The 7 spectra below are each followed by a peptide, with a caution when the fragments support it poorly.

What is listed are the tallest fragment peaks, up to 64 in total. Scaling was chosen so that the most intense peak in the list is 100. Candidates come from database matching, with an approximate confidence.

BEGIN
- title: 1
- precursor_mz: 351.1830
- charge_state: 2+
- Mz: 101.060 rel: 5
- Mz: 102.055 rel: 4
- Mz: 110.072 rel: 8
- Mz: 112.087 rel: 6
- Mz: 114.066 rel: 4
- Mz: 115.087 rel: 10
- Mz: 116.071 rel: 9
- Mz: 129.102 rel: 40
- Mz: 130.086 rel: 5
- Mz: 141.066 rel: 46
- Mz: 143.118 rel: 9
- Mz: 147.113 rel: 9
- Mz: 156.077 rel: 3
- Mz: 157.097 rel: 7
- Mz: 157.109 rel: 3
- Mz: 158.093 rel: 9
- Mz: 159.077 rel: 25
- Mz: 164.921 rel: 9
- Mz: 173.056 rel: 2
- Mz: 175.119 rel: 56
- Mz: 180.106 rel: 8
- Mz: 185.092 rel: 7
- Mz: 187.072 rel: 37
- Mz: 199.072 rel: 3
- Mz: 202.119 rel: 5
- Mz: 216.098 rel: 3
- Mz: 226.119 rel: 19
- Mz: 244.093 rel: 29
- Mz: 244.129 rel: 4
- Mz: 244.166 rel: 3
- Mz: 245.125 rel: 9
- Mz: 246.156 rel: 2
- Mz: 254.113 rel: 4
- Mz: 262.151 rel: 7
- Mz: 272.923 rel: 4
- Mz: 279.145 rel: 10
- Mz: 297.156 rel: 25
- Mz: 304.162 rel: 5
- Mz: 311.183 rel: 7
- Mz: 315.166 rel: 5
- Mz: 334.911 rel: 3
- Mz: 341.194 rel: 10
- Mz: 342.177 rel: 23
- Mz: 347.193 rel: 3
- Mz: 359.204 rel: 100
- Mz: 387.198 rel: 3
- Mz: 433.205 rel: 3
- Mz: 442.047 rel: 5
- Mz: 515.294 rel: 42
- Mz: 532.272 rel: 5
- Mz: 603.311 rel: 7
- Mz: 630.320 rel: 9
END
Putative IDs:
#1 ADGVPSR: very high
PTMs: none
Elemental formula: C28H48N10O11
Explained intensity: 63%
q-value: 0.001
Peak identities:
359.204 → y3
175.119 → y1
515.294 → y5
129.102 → int(GV-CO)
187.072 → b2
244.093 → b3
159.077 → a2
342.177 → precursor-H2O 2+
341.194 → y3-H2O
630.320 → y6
158.093 → y1-NH3
245.125 → y2-NH3
262.151 → y2
157.097 → int(GV)
185.092 → int(PS)
112.087 → imm R-NH3
216.098 → a3
157.109 → y1-H2O
173.056 → int(DG)

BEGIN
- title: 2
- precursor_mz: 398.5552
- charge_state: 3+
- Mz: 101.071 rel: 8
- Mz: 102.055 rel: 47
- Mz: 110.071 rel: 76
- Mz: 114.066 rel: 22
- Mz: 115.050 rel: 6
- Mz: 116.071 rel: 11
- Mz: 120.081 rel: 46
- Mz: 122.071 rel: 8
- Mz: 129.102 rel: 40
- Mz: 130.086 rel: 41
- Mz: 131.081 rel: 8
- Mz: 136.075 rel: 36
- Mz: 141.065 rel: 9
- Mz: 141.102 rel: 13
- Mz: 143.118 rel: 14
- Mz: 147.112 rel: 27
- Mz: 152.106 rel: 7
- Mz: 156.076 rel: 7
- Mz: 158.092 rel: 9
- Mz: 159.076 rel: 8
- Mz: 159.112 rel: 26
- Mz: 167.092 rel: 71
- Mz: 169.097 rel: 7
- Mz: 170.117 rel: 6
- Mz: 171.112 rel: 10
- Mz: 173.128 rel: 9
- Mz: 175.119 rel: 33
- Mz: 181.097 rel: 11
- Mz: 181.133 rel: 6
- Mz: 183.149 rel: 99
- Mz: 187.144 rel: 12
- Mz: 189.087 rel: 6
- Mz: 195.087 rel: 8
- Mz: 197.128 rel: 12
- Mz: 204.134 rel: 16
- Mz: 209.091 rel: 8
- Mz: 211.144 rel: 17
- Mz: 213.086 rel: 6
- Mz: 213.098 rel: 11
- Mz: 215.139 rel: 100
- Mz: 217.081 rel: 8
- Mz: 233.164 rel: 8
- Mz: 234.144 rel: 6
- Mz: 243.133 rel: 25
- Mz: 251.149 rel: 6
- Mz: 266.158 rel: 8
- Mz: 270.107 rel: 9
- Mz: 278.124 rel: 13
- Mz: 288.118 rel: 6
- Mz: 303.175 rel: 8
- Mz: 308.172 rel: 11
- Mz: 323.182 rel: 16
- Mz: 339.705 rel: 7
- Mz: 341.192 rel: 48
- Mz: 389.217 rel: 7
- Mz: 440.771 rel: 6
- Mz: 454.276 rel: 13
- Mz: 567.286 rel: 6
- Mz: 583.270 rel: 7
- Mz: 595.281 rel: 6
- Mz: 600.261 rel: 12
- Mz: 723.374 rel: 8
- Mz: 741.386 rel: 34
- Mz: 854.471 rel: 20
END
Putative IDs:
#1 LEPLGTELH[+57.0215]K: moderate
Peak identities:
215.139 → a2
110.071 → imm H
341.192 → y2
102.055 → imm E
130.086 → y1-NH3
129.102 → y1-H2O
741.386 → y6
147.112 → y1
243.133 → b2
854.471 → y7
323.182 → y2-H2O
454.276 → y3
270.107 → int(GTE-H2O)
723.374 → y6-H2O
288.118 → int(GTE)

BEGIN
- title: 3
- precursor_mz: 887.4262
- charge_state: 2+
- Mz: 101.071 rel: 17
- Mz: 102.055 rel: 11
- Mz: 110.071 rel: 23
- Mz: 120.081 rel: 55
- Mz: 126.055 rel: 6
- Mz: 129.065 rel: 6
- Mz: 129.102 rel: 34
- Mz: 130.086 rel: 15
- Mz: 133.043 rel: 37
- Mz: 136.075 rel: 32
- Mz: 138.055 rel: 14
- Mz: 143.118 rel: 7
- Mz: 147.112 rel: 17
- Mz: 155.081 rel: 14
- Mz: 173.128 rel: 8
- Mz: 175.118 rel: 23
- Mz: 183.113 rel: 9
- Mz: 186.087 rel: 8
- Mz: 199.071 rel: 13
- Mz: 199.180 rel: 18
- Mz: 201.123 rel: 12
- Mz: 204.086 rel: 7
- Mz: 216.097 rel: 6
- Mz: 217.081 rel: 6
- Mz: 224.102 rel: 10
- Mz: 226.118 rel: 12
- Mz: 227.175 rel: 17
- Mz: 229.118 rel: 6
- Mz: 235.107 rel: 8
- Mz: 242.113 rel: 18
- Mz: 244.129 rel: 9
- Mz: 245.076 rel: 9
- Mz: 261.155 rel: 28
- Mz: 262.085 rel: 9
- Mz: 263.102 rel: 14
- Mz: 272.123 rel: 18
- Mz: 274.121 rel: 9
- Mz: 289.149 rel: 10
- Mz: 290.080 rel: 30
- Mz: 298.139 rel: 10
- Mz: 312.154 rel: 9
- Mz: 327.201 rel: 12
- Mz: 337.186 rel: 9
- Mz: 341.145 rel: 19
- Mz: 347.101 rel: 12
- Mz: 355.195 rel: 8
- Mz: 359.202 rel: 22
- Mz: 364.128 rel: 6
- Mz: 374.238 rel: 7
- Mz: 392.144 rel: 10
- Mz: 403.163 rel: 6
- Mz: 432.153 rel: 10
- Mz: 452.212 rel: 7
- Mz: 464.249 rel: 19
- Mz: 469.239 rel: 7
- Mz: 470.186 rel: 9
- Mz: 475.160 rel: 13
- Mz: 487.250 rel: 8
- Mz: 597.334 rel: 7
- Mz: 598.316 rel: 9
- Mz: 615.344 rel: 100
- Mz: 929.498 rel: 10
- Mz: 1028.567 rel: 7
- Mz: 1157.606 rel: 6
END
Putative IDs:
#1 [+43.0058]-DIC[+57.0215]EGQVNSLPGSINK: high
PTMs: carbamylation on the N-terminus and carbamidomethylation on C3
Elemental formula: C72H120N22O28S
Explained intensity: 43%
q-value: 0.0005
Taxon: Rattus norvegicus
Peak identities:
615.344 → y6
133.043 → imm C(cam)
129.102 → y1-H2O
261.155 → y2
242.113 → int(PGS)
272.123 → b2
147.112 → y1
101.071 → imm Q
130.086 → y1-NH3
475.160 → int(C[+57.0215]EGQ)
347.101 → int(C[+57.0215]EG)
102.055 → imm E
224.102 → int(PGS-H2O)
929.498 → y9
432.153 → b3
244.129 → a2
598.316 → y6-NH3
355.195 → int(SLPG)
374.238 → y3
597.334 → y6-H2O
469.239 → int(PGSIN)
1028.567 → y10
403.163 → int(IC[+57.0215]E)

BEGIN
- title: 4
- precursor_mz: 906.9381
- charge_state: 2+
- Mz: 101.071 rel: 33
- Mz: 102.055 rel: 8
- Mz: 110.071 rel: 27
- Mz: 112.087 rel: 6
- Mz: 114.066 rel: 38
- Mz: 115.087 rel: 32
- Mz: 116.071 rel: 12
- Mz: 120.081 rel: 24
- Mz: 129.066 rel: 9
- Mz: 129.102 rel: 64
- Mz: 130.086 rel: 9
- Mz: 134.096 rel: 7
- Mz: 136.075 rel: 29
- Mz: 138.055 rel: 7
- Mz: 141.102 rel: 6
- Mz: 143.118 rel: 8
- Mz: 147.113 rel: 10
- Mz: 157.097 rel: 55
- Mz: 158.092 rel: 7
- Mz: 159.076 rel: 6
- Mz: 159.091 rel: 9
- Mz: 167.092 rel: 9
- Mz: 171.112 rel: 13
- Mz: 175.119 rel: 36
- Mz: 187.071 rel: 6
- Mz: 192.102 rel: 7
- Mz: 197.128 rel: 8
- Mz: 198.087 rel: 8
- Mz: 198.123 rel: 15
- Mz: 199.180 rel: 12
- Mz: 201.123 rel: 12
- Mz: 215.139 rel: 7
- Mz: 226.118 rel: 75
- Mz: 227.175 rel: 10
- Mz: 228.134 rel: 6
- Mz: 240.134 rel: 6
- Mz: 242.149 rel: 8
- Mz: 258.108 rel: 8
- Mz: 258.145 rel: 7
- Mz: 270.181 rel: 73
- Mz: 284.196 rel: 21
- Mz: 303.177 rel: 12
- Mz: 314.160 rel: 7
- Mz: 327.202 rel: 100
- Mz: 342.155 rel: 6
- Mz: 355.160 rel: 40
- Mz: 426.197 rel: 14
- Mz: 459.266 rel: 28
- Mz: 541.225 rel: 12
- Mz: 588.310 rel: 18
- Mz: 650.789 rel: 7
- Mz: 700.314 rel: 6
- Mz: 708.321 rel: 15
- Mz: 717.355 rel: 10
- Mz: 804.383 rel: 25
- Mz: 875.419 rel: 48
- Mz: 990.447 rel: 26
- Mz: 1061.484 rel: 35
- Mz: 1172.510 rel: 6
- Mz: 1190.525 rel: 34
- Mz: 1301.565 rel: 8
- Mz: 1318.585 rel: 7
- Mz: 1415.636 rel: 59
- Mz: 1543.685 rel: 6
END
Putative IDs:
#1 [+43.0058]-LLGAPQEADASEEGVQR: high
PTMs: carbamylation on the N-terminus
Elemental formula: C74H121N23O30
Explained intensity: 74%
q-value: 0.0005
Taxon: Rattus norvegicus
Peak identities:
327.202 → b3
226.118 → int(PQ)
270.181 → b2
129.102 → a1
1415.636 → y13
157.097 → b1
875.419 → y8
355.160 → int(PQE)
175.119 → y1
1061.484 → y10
1190.525 → y11
101.071 → imm Q
459.266 → y4
990.447 → y9
804.383 → y7
588.310 → y5
198.123 → int(PQ-CO)
708.321 → y13 2+
426.197 → int(APQE)
171.112 → int(LG)
541.225 → int(PQEAD)
303.177 → y2
717.355 → y6
129.066 → int(GA)
258.108 → int(QE)
242.149 → int(LGA)
1301.565 → y12-NH3
102.055 → imm E
143.118 → int(LG-CO)
650.789 → y12-H2O 2+
158.092 → y1-NH3
1318.585 → y12
1543.685 → y15
1172.510 → y11-H2O
159.076 → int(AS)
187.071 → int(AD)
228.134 → int(VQ)
112.087 → imm R-NH3

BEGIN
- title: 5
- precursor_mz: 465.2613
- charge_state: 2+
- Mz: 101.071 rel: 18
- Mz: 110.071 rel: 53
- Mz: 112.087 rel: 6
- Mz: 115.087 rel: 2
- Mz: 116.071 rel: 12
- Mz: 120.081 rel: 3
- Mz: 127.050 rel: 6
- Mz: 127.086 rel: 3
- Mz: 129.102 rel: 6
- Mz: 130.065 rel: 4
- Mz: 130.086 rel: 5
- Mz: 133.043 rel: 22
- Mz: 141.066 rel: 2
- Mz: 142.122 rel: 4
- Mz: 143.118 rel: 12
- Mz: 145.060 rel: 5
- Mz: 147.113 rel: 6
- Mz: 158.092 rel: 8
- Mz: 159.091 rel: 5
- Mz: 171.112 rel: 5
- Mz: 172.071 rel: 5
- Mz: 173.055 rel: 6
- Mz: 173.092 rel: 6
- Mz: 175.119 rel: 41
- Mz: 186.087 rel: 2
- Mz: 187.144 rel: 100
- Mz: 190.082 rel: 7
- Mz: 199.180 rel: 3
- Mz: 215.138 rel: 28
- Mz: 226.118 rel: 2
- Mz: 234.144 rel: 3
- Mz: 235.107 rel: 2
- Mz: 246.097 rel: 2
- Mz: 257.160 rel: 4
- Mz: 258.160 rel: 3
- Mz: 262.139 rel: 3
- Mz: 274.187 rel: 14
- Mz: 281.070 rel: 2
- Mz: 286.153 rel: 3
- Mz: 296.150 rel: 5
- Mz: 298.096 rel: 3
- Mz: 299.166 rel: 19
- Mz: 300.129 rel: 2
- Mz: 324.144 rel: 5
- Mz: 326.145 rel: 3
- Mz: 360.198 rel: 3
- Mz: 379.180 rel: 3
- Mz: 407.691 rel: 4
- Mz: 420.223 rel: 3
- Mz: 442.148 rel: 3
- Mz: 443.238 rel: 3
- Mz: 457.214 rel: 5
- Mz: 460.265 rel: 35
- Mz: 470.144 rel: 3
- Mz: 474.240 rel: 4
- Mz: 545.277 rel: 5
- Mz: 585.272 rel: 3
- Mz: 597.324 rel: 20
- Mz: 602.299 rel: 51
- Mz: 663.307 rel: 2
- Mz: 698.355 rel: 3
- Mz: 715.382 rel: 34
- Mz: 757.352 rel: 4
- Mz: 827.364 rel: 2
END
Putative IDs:
#1 TLIGANGQR: very high
PTMs: none
Elemental formula: C38H68N14O13
Explained intensity: 52%
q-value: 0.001
Taxon: Rattus norvegicus
Peak identities:
187.144 → a2
602.299 → y6
175.119 → y1
715.382 → y7
215.138 → b2
101.071 → imm Q
143.118 → int(IG-CO)
158.092 → y1-NH3
112.087 → imm R-NH3
172.071 → int(NG)
545.277 → y5
457.214 → y4-NH3
171.112 → int(IG)
474.240 → y4
360.198 → y3
585.272 → y6-NH3
698.355 → y7-NH3
286.153 → y2-NH3
300.129 → int(NGQ)
186.087 → int(AN)

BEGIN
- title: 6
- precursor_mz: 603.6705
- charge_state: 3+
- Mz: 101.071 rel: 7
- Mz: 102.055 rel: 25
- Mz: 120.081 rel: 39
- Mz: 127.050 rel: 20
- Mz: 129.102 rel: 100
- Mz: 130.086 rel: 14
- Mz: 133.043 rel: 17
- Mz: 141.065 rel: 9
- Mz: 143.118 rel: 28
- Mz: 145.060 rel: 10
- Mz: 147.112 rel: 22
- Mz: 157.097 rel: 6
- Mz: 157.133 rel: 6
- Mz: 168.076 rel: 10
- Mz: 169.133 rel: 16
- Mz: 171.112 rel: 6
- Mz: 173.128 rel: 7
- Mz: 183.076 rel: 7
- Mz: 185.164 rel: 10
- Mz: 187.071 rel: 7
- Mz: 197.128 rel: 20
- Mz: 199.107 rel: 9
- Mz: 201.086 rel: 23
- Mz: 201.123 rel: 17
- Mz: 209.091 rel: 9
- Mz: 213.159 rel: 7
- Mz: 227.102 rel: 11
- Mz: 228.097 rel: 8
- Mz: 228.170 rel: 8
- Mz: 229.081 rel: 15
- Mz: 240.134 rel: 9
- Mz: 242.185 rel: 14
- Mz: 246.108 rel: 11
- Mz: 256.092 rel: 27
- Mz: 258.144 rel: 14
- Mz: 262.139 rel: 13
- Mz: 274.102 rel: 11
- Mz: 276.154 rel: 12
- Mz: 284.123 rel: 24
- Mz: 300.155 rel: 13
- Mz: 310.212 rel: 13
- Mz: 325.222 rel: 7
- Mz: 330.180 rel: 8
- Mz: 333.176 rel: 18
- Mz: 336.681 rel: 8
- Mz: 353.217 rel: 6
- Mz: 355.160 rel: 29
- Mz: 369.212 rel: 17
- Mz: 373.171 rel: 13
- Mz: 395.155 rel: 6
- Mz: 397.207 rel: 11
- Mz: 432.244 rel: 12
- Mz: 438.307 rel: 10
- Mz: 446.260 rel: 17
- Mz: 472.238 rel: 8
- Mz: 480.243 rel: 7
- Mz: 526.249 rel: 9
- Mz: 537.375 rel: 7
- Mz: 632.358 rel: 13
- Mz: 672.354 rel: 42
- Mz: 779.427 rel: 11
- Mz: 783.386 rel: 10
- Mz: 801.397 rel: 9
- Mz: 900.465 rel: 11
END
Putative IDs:
#1 [+57.0215]-DTVVKPVIVEPEGIEK: moderate
Peak identities:
129.102 → y1-H2O
672.354 → y6
355.160 → b3-H2O
256.092 → b2-H2O
102.055 → imm E
284.123 → int(PEG)
147.112 → y1
446.260 → y4
258.144 → y2-H2O
130.086 → y1-NH3
300.155 → int(EGI)
310.212 → int(PVI)
373.171 → b3
276.154 → y2
397.207 → int(PEGI)
274.102 → b2
246.108 → a2
900.465 → y8
779.427 → b7-NH3
145.060 → a1
438.307 → int(KPVI)
783.386 → y7-H2O
526.249 → int(PEGIE)
801.397 → y7
472.238 → b4
336.681 → y6 2+
325.222 → int(VKP)

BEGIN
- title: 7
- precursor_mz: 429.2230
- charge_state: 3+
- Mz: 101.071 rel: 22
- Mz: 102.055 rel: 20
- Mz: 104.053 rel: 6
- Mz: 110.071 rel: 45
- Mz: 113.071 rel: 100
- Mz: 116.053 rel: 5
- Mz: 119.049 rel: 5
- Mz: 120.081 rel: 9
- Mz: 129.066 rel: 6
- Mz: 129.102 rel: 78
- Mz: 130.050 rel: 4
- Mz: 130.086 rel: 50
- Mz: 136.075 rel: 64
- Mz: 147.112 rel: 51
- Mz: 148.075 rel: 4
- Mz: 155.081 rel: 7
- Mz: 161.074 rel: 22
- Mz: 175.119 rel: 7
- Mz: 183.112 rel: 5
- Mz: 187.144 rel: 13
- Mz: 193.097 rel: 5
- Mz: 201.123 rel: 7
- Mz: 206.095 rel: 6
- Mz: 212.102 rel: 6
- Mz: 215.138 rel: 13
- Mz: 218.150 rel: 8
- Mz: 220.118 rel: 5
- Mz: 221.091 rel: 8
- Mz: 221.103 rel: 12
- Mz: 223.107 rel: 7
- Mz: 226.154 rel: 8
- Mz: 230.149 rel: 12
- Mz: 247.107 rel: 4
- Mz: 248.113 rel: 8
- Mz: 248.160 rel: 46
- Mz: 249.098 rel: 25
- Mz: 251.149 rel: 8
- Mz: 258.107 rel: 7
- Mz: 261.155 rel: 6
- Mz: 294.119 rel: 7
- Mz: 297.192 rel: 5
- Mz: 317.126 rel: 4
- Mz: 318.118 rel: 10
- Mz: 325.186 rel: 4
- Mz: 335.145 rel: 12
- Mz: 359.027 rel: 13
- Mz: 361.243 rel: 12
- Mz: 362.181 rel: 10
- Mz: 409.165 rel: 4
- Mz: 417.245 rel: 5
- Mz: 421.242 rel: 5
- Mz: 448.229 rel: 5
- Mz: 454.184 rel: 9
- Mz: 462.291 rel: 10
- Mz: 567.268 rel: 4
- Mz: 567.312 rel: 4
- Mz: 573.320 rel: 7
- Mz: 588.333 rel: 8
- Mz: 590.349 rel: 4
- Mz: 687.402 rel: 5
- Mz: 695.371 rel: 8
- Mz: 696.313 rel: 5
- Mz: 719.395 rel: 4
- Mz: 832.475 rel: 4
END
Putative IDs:
#1 [+57.0215]-MQHLEQTLTK: low
#2 M[+57.0215]QHLEQTLTK: very low
#3 MQH[+57.0215]LEQTLTK: very low
Same sequence; the site is what is uncertain.
Peak identities, assuming the first:
129.102 → y1-H2O
147.112 → y1
130.086 → y1-NH3
248.160 → y2
110.071 → imm H
101.071 → imm Q
161.074 → a1
102.055 → imm E
230.149 → y2-H2O
361.243 → y3
462.291 → y4
454.184 → b3
573.320 → y5-NH3
104.053 → imm M
696.313 → b5
317.126 → b2
719.395 → y6
567.268 → b4
832.475 → y7
590.349 → y5

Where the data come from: The material is from Rattus norvegicus. Scent marks, urine or clitoral gland extracts diluted in 25 mM ammonium bicarbonate, in-solution trypsin digestion; nanoLC C18 (50 cm) 3-40% acetonitrile gradient, Q Exactive or Q Exactive HF, DDA top-10 HCD, label-free quantification. Digestion of the proteins employed trypsin.